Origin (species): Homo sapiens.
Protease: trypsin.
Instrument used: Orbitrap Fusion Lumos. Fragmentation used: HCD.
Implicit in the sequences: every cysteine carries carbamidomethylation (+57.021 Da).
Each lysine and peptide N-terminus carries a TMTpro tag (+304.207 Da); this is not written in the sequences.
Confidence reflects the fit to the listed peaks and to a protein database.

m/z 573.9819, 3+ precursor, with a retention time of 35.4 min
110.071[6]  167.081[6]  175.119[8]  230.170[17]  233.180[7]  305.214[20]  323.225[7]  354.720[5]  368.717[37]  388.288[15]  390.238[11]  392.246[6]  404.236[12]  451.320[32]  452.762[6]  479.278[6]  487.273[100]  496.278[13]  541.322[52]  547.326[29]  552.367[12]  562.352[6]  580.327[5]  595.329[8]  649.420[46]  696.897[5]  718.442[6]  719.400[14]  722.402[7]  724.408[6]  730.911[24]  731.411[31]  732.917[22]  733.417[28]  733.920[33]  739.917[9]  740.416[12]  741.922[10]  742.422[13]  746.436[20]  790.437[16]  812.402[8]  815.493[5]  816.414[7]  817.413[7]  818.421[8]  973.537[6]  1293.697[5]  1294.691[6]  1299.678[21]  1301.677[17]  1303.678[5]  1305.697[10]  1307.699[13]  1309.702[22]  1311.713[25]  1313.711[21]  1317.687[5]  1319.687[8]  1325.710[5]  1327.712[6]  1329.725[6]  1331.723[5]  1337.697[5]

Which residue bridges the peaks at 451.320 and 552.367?
gap=101.047; residue=threonine (T); residue mass=101.048

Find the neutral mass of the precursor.
First m/z − 1.00728, then × 3: 1718.924 Da.

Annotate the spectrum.
305.214 = cleaved tag | 368.717 = b4++ | 392.246 = b1+ | 404.236 = b5++ | 451.320 = y1+ | 452.762 = b6++ | 479.278 = b2+ | 487.273 = b7-H3PO4++ | 541.322 = precursor-H3PO4+++ | 552.367 = y2+ | 580.327 = b3+ | 649.420 = y3+ | 718.442 = y4-H3PO4+ | 719.400 = b4-NH3+ | 790.437 = b5-NH3+ | 815.493 = y5-H3PO4+ | 816.414 = y4+ | 817.413 = y4+ isotope | 818.421 = y4+ 2nd isotope | 973.537 = b7-H3PO4+

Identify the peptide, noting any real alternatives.
SSTRAPS[Phospho]PTK
Estimated probability: 0.99